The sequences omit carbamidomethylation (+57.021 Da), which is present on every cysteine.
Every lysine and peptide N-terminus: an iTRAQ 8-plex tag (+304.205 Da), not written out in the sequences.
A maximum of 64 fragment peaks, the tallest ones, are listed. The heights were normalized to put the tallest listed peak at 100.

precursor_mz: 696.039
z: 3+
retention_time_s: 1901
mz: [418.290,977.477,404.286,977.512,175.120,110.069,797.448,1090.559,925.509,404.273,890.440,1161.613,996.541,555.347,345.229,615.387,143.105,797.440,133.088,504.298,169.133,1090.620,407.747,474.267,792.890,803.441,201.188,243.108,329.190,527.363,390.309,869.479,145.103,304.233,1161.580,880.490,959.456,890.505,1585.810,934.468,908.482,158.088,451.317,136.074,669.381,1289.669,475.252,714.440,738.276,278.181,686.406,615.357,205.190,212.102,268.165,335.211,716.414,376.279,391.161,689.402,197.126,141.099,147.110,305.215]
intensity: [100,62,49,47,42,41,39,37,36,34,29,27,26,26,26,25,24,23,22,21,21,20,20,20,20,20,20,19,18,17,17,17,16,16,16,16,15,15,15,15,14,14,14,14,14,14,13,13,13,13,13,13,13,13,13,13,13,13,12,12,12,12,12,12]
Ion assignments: 175.120 = y(1) +R, 345.229 = y(3) +GL, 474.267 = y(4) +E, 803.441 = y(7) +SIE, 890.440 = y(8) +S, 977.477 = y(9) +S, 1090.559 = y(10) +L, 1161.613 = y(11) +A, 1289.669 = y(12) +Q, 418.290 = b(1) +L, 555.347 = b(2) +H, 278.181 = b(2)(2+), 797.448 = b(4) +NQ, 925.509 = b(5) +Q, 996.541 = b(6) +A, 959.456 = y(9)-H2O, 908.482 = b(5)-NH3, 390.309 = a(1), 527.363 = a(2), 243.108 = int NQ, 110.069 = Imm-H
Best match: LHNQQALSSSIEEGLR
Match confidence: high
Share of listed intensity explained: 46% | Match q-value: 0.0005 | Protein's organism: Felis catus | Observed mass: 2085.095 Da

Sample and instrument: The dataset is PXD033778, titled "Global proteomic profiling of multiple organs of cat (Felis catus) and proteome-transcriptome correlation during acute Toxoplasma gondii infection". The sample was taken from Felis catus. Experimental condition: time: 7 days post-infection. Protease: trypsin. The mass spectrometer was TripleTOF 5600.